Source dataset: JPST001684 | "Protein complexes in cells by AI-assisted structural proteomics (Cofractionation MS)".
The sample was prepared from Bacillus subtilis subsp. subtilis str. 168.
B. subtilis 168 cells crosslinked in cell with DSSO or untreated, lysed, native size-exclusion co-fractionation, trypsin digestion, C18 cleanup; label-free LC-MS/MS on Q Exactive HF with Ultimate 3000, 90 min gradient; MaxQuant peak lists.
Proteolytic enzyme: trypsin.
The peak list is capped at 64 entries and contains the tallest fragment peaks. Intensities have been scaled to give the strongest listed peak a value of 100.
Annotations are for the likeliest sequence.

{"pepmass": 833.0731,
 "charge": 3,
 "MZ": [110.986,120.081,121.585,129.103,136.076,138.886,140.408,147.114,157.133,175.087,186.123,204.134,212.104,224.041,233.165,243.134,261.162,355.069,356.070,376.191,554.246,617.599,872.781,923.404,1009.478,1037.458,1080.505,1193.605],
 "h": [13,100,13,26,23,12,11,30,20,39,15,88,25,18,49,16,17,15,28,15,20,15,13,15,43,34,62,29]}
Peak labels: 120.081 (imm F), 204.134 (y2), 1080.505 (y9), 233.165 (a2), 1009.478 (y8), 1037.458 (b9), 147.114 (y1), 1193.605 (y10), 129.103 (y1-H2O), 212.104 (int. NP), 261.162 (b2), 186.123 (y2-H2O), 376.191 (b3), 923.404 (b8)
Leading candidate: FLDFEAAENPAVIANNFDW(ox)IGK, 0.35